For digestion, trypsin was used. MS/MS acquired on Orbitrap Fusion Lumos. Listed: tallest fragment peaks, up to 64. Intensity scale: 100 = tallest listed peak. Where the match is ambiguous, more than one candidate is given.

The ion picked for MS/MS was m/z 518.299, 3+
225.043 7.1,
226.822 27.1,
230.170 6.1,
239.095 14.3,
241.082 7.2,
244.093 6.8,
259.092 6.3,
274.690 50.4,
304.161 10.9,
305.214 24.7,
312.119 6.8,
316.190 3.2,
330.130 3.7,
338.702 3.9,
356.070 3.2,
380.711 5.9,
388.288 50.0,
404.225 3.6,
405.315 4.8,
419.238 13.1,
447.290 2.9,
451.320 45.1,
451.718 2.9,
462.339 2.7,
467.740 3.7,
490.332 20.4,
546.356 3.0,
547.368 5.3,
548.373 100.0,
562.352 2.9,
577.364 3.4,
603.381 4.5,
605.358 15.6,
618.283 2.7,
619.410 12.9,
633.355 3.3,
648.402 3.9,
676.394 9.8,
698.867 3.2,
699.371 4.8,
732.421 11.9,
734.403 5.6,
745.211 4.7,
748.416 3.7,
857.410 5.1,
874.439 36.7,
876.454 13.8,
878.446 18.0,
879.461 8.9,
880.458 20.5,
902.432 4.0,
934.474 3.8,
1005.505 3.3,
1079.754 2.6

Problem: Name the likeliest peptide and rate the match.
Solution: ADGK(tmtpro)EEAPK(tmtpro)
Match confidence: 0.98

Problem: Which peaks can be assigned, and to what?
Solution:
m/z 244.093: b_3
m/z 274.690: y_2^2+
m/z 305.214: cleaved tag
m/z 312.119: internal EEA-18
m/z 330.130: internal EEA
m/z 338.702: b_4^2+
m/z 451.320: y_1
m/z 467.740: b_6^2+
m/z 548.373: y_2
m/z 605.358: internal DGK(tmtpro)
m/z 619.410: y_3
m/z 648.402: a_4
m/z 676.394: b_4
m/z 732.421: y_8-18^2+
m/z 734.403: internal DGK(tmtpro)E
m/z 748.416: internal GK(tmtpro)EE
m/z 934.474: b_6

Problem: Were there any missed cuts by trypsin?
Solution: n = 1; after K4.

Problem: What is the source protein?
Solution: Small ribosomal subunit protein uS2 (rpsB, Q6MGY6), residues 248 to 256.